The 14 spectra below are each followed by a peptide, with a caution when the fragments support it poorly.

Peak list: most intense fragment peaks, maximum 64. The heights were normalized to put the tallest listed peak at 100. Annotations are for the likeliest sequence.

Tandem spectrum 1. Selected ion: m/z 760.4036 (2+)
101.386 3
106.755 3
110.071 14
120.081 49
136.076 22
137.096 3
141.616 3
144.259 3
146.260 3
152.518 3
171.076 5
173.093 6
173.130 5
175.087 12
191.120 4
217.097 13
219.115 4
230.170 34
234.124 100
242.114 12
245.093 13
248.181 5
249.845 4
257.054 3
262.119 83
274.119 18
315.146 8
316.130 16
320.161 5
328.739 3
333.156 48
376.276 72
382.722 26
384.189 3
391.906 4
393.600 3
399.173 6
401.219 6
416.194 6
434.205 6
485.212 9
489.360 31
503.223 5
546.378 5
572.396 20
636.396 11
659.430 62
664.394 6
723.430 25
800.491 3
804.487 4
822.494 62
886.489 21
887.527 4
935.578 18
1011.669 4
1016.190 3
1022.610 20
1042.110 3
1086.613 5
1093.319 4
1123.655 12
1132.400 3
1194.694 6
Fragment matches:
376.276 → y1+
489.360 → y2+
636.396 → y3+
723.430 → y4+
886.489 → y5+
1086.613 → y7+
262.119 → b2+
333.156 → b3+
434.205 → b4+
572.396 → y3-CH4SO+
659.430 → y4-CH4SO+
822.494 → y5-CH4SO+
935.578 → y6-CH4SO+
1022.610 → y7-CH4SO+
1123.655 → y8-CH4SO+
1194.694 → y9-CH4SO+
245.093 → b2-NH3+
315.146 → b3-H2O+
316.130 → b3-NH3+
416.194 → b4-H2O+
503.223 → b5-H2O+
234.124 → a2+
173.093 → int AT
191.120 → int FA-CO
219.115 → int FA
320.161 → int FAT
120.081 → immonium F
136.076 → immonium Y
230.170 → tag ion
Proposed peptide: NFATSLYSM[Oxidation]IK[TMT6plex], 99%
Calculated monoisotopic mass: 1518.7955 Da | Matched intensity: 79% | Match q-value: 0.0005

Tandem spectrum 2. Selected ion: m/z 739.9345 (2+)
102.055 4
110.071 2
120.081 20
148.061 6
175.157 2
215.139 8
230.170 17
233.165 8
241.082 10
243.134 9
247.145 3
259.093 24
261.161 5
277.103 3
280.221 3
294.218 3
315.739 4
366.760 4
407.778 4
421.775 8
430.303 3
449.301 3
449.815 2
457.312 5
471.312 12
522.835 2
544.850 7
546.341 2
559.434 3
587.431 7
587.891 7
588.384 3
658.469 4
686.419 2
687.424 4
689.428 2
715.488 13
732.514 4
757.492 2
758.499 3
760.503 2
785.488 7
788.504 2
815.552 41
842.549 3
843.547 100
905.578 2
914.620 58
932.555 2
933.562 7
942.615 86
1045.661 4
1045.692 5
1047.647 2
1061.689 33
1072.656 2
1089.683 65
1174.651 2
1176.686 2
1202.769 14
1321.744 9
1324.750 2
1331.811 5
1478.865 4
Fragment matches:
148.061 → y1+
277.103 → y2+
587.431 → b1+
658.469 → b2+
715.488 → b3+
843.547 → b4+
942.615 → b5+
1089.683 → b6+
1202.769 → b7+
1331.811 → b8+
259.093 → y2-H2O+
1072.656 → b6-NH3+
559.434 → a1+
815.552 → a4+
914.620 → a5+
1061.689 → a6+
1478.865 → p+
215.139 → int LE-CO
233.165 → int FL-CO
243.134 → int LE
247.145 → int VF
261.161 → int FL
102.055 → immonium E
120.081 → immonium F
230.170 → tag ion
Proposed peptide: [TMT6plex]-K[TMT6plex]AGQVFLEE, 99%
Calculated monoisotopic mass: 1477.8546 Da | Matched intensity: 78% | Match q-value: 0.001

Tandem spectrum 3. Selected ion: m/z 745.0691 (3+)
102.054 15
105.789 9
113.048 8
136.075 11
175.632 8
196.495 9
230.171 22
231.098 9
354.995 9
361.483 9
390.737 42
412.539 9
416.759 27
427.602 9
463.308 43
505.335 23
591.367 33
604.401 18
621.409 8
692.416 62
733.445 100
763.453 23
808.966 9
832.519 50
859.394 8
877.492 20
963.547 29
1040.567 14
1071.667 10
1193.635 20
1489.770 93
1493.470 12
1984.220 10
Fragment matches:
463.308 → y2+
591.367 → y3+
692.416 → y4+
763.453 → y5+
877.492 → y6+
1040.567 → y7+
505.335 → b2+
604.401 → b3+
733.445 → b4+
832.519 → b5+
416.759 → b5++
963.547 → b6+
1193.635 → b8+
231.098 → int TE
102.054 → immonium E
136.075 → immonium Y
230.171 → tag ion
Proposed peptide: K[TMT6plex]FVEVMTEYNATQSK[TMT6plex], 98%
Calculated monoisotopic mass: 2232.1866 Da | Matched intensity: 66% | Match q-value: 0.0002

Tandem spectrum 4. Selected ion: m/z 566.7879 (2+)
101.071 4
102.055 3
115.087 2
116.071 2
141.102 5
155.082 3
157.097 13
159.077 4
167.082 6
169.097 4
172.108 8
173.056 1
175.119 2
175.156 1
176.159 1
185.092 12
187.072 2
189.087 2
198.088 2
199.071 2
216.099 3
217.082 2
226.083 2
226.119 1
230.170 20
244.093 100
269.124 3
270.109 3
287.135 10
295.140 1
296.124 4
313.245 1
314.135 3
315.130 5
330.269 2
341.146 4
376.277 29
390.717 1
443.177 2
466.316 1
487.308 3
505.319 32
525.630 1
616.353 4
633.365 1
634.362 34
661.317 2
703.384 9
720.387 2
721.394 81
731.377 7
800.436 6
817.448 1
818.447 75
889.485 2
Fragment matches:
376.277 → y1+
505.319 → y2+
634.362 → y3+
721.394 → y4+
818.447 → y5+
889.485 → y6+
244.093 → b3+
315.130 → b4+
487.308 → y2-H2O+
616.353 → y3-H2O+
703.384 → y4-H2O+
800.436 → y5-H2O+
226.083 → b3-H2O+
101.071 → a2+
216.099 → a3+
287.135 → a4+
141.102 → int AP-CO
157.097 → int PS-CO
159.077 → int DA-CO
167.082 → int PS-H2O
169.097 → int AP
173.056 → int GD
185.092 → int PS
187.072 → int DA
189.087 → int SE-CO
199.071 → int SE-H2O
217.082 → int SE
296.124 → int PSE-H2O
314.135 → int PSE
341.146 → int GDAP
443.177 → int PSEE
102.055 → immonium E
230.170 → tag ion
Proposed peptide: AGDAPSEEK[TMT6plex], 99%
Calculated monoisotopic mass: 1131.5611 Da | Matched intensity: 91% | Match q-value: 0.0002

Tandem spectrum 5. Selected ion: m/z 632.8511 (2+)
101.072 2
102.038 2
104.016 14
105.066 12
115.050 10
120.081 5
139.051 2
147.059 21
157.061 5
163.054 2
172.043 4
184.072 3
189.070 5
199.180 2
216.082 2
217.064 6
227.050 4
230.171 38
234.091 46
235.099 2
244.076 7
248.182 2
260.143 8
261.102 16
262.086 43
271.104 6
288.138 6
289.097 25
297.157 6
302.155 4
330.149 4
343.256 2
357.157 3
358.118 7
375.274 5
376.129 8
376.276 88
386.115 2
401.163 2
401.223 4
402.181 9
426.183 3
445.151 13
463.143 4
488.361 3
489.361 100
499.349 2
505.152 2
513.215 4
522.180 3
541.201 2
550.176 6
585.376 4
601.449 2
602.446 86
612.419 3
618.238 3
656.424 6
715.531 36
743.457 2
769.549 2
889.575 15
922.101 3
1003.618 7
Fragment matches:
376.276 → y1+
489.361 → y2+
602.446 → y3+
715.531 → y4+
889.575 → y5+
1003.618 → y6+
262.086 → b2+
376.129 → b3+
550.176 → b4+
244.076 → b2-H2O+
358.118 → b3-H2O+
234.091 → a2+
522.180 → a4+
260.143 → int C[Propionamide]L-CO
261.102 → int C[Propionamide]N-CO
288.138 → int C[Propionamide]L
289.097 → int C[Propionamide]N
401.223 → int C[Propionamide]LL
402.181 → int NC[Propionamide]L
463.143 → int C[Propionamide]NC[Propionamide]
230.171 → tag ion
Proposed peptide: SC[Propionamide]NC[Propionamide]LLLK[TMT6plex], 99%
Calculated monoisotopic mass: 1263.6882 Da | Matched intensity: 74% | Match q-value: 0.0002

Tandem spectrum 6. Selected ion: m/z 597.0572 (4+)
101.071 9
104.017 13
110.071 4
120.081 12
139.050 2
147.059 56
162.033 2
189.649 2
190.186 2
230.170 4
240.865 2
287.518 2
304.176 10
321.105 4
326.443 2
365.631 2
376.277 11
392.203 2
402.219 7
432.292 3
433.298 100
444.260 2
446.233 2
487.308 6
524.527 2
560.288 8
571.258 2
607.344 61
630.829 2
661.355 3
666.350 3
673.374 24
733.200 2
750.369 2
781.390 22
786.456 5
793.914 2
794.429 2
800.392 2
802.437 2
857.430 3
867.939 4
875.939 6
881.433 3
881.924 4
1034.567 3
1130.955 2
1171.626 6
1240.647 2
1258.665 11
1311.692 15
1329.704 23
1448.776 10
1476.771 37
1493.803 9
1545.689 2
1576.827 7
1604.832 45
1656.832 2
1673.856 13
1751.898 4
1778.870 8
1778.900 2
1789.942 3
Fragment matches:
376.277 → y1+
433.298 → y2+
607.344 → y3+
304.176 → y3++
781.390 → y4+
800.392 → y11++
402.219 → b2+
560.288 → b4+
673.374 → b5+
786.456 → b6+
1034.567 → b8+
1171.626 → b9+
1258.665 → b10+
1329.704 → b11+
1476.771 → b12+
1604.832 → b13+
1778.870 → b14+
1240.647 → b10-H2O+
1311.692 → b11-H2O+
793.914 → b13-H2O++
881.433 → b14-NH3++
1448.776 → a12+
1576.827 → a13+
101.071 → immonium Q
110.071 → immonium H
120.081 → immonium F
230.170 → tag ion
Proposed peptide: [TMT6plex]-GN[Deamidated]GTLITFHSAFQC[Propionamide]C[Propionamide]GK[TMT6plex], 98%
Calculated monoisotopic mass: 2384.2023 Da | Matched intensity: 72% | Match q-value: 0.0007

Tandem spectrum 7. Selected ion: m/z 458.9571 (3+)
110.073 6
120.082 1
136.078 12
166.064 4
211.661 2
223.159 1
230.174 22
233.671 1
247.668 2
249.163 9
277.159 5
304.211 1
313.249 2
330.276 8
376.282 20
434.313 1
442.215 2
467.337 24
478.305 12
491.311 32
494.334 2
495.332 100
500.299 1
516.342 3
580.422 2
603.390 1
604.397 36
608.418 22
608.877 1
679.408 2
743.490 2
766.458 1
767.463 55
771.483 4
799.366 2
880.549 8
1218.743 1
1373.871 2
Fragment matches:
376.282 → y1+
491.311 → y2+
604.397 → y3+
767.463 → y4+
880.549 → y5+
495.332 → b2+
608.418 → b3+
771.483 → b4+
500.299 → b6++
478.305 → b2-NH3+
330.276 → a1+
467.337 → a2+
580.422 → a3+
743.490 → a4+
249.163 → int IY-CO
277.159 → int IY
110.073 → immonium H
136.078 → immonium Y
230.174 → tag ion
Proposed peptide: K[TMT6plex]HIYIDK[TMT6plex], 70%; alternatively something unlisted, 30%

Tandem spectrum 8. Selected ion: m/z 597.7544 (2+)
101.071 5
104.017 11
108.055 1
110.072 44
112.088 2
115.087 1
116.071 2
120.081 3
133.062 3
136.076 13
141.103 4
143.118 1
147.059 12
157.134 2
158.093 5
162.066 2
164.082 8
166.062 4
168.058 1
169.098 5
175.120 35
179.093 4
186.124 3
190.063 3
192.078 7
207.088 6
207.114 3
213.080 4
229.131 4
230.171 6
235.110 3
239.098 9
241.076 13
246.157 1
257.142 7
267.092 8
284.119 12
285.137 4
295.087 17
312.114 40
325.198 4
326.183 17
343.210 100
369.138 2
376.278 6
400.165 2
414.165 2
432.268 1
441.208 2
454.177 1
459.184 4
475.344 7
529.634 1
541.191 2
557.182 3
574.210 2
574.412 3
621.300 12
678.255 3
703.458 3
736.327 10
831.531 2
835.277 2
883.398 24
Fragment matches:
175.120 → y1+
246.157 → y2+
343.210 → y3+
621.300 → y5+
736.327 → y6+
883.398 → y7+
312.114 → b2+
459.184 → b3+
574.210 → b4+
369.138 → b5++
158.093 → y1-NH3+
229.131 → y2-NH3+
325.198 → y3-H2O+
326.183 → y3-NH3+
441.208 → y4-NH3+
147.059 → a1+
284.119 → a2+
141.103 → int PA-CO
169.098 → int PA
257.142 → int HF-CO
285.137 → int HF
400.165 → int HFD
110.072 → immonium H
112.088 → immonium R-NH3
120.081 → immonium F
136.076 → immonium Y
Proposed peptide: C[Propionamide]HFDYDPAR, 99%
Calculated monoisotopic mass: 1193.4924 Da | Matched intensity: 69% | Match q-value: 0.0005

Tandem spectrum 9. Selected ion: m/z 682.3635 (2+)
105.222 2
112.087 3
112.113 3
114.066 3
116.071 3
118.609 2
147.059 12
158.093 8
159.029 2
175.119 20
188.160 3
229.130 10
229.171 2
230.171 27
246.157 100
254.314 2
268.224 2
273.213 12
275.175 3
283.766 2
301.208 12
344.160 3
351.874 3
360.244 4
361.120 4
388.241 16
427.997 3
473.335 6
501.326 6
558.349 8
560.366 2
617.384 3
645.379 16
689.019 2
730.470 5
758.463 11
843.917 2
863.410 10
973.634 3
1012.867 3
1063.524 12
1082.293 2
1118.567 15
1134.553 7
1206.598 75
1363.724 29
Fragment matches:
175.119 → y1+
246.157 → y2+
863.410 → y8+
1063.524 → y10+
301.208 → b1+
388.241 → b2+
501.326 → b3+
558.349 → b4+
645.379 → b5+
758.463 → b6+
1118.567 → b9+
158.093 → y1-NH3+
229.130 → y2-NH3+
344.160 → y3-NH3+
273.213 → a1+
360.244 → a2+
473.335 → a3+
617.384 → a5+
730.470 → a6+
1363.724 → p+
361.120 → int C[Propionamide]AD
112.087 → immonium R-NH3
230.171 → tag ion
Proposed peptide: [TMT6plex]-ASIGSLC[Propionamide]ADAR, 99%
Calculated monoisotopic mass: 1362.7128 Da | Matched intensity: 70% | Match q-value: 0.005

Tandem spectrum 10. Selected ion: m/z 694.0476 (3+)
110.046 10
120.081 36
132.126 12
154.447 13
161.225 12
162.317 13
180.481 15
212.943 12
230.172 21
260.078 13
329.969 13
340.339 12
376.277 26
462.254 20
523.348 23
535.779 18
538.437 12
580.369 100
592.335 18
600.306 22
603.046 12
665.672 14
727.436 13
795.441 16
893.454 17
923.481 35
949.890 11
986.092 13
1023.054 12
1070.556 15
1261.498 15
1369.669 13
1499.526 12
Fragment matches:
376.277 → y1+
523.348 → y2+
580.369 → y3+
795.441 → b7+
923.481 → b8+
462.254 → b8++
1070.556 → b9+
535.779 → b9++
600.306 → b10++
120.081 → b2-NH3++
1369.669 → b12-H2O+
230.172 → tag ion
Proposed peptide: VRPAELEQFESTIGFK[TMT6plex], 90%
Calculated monoisotopic mass: 2079.1203 Da | Matched intensity: 56% | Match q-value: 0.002

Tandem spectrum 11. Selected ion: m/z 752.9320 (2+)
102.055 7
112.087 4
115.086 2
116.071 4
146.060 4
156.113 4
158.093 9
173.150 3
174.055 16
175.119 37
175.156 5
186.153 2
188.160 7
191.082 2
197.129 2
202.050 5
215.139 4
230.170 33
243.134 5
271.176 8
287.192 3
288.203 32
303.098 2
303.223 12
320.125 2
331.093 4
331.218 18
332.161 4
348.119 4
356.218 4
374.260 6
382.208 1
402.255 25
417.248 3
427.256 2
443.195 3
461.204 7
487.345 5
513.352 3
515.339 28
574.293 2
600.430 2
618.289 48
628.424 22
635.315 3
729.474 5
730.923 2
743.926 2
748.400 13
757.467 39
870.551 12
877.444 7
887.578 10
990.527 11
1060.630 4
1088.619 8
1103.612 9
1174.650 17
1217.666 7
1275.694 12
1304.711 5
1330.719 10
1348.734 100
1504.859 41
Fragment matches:
175.119 → y1+
288.203 → y2+
417.248 → y3+
635.315 → y4+
748.400 → y5+
877.444 → y6+
990.527 → y7+
1103.612 → y8+
1174.650 → y9+
331.218 → b1+
402.255 → b2+
515.339 → b3+
628.424 → b4+
757.467 → b5+
870.551 → b6+
1088.619 → b7+
1217.666 → b8+
158.093 → y1-NH3+
271.176 → y2-NH3+
618.289 → y4-NH3+
303.223 → a1+
374.260 → a2+
487.345 → a3+
600.430 → a4+
729.474 → a5+
1060.630 → a7+
743.926 → p-H2O++
1504.859 → p+
215.139 → int LE-CO
243.134 → int LE
320.125 → int W[Dioxidation]E-CO
332.161 → int LW[Dioxidation]
348.119 → int W[Dioxidation]E
356.218 → int LLE
427.256 → int ALLE
443.195 → int ELW[Dioxidation]-H2O
461.204 → int ELW[Dioxidation]
102.055 → immonium E
112.087 → immonium R-NH3
230.170 → tag ion
Proposed peptide: [TMT6plex]-TALLELW[Dioxidation]ELR, 90%
Calculated monoisotopic mass: 1503.8500 Da | Matched intensity: 71% | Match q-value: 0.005

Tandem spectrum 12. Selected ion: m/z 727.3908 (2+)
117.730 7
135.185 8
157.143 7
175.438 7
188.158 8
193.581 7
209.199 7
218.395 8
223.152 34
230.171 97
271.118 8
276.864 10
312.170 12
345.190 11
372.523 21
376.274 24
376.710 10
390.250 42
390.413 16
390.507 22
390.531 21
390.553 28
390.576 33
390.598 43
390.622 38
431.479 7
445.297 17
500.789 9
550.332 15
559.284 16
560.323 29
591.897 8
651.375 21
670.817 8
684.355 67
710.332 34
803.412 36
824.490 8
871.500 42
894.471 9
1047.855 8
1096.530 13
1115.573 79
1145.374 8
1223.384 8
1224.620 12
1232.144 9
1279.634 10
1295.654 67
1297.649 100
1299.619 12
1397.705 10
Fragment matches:
376.274 → y1+
550.332 → y2+
651.375 → y3+
894.471 → y5+
1096.530 → y7+
445.297 → b2+
560.323 → b3+
803.412 → b5+
230.171 → tag ion
Proposed peptide: K[TMT6plex]SDQDTC[Propionamide]K[TMT6plex], 85%; alternatively something unlisted, 15%
Calculated monoisotopic mass: 1452.7648 Da | Matched intensity: 22% | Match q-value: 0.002

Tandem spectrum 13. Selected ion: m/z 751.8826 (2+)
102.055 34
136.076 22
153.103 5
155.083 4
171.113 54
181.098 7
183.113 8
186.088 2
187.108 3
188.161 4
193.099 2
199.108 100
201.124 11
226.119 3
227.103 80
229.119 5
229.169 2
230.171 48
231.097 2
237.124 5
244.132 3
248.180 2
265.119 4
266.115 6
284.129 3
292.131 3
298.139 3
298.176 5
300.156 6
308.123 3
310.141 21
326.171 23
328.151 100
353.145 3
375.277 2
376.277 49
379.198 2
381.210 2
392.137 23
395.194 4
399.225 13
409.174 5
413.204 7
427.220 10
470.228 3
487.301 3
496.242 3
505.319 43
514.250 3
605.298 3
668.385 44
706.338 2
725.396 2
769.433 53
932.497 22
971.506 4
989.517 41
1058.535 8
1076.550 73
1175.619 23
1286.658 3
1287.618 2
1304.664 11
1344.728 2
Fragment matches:
376.277 → y1+
505.319 → y2+
668.385 → y3+
769.433 → y4+
932.497 → y5+
989.517 → y6+
1076.550 → y7+
1175.619 → y8+
1304.664 → y9+
199.108 → b2+
328.151 → b3+
427.220 → b4+
514.250 → b5+
971.506 → y6-H2O+
1058.535 → y7-H2O+
1286.658 → y9-H2O+
181.098 → b2-H2O+
310.141 → b3-H2O+
496.242 → b5-H2O+
171.113 → a2+
300.156 → a3+
399.225 → a4+
187.108 → int VS
201.124 → int EV-CO
226.119 → int VSG-H2O
227.103 → int PE
229.119 → int EV
237.124 → int YT-CO
244.132 → int VSG
265.119 → int YT
308.123 → int SGY
326.171 → int PEV
409.174 → int SGYT
413.204 → int PEVS
470.228 → int PEVSG
102.055 → immonium E
136.076 → immonium Y
230.171 → tag ion
Proposed peptide: TPEVSGYTYEK[TMT6plex], 99%
Calculated monoisotopic mass: 1501.7503 Da | Matched intensity: 90% | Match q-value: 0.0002

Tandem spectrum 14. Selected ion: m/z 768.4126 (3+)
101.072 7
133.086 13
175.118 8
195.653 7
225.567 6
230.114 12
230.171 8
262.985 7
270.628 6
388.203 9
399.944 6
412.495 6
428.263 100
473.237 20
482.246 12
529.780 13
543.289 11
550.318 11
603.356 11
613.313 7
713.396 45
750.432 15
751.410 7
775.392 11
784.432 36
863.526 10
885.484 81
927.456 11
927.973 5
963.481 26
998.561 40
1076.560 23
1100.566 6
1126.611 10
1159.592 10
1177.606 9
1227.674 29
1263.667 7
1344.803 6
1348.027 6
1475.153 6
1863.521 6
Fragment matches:
175.118 → y1+
428.263 → y4+
543.289 → y5+
713.396 → y7+
784.432 → y8+
885.484 → y9+
998.561 → y10+
1126.611 → y11+
1227.674 → y12+
603.356 → b3+
775.392 → b5+
388.203 → b5++
963.481 → b7+
482.246 → b7++
1076.560 → b8+
1177.606 → b9+
473.237 → b7-H2O++
529.780 → b8-H2O++
1159.592 → b9-H2O+
751.410 → b12-H2O++
230.114 → int TQ
101.072 → immonium Q
230.171 → tag ion
Proposed peptide: K[TMT6plex]AC[Propionamide]GDSTLTQITAGLDPVGR, 95%
Calculated monoisotopic mass: 2302.2154 Da | Matched intensity: 78% | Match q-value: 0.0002

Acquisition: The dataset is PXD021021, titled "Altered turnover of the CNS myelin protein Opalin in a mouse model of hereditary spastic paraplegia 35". Derived from Mus musculus. Myelin purified from brain by sucrose gradient; acetone precipitation, DTT reduction, acrylamide alkylation, trypsin digestion, TMTsixplex labelling, OFFGEL fractionation (12 fractions), StageTip desalting; Easy-nLC C18 60 min gradient, Orbitrap Velos HCD top10. The digestion used trypsin. Note that the instrument was LTQ Orbitrap Velos. These are deconvoluted peaks, so an ion of higher charge, the precursor included, can appear at its 1+ m/z.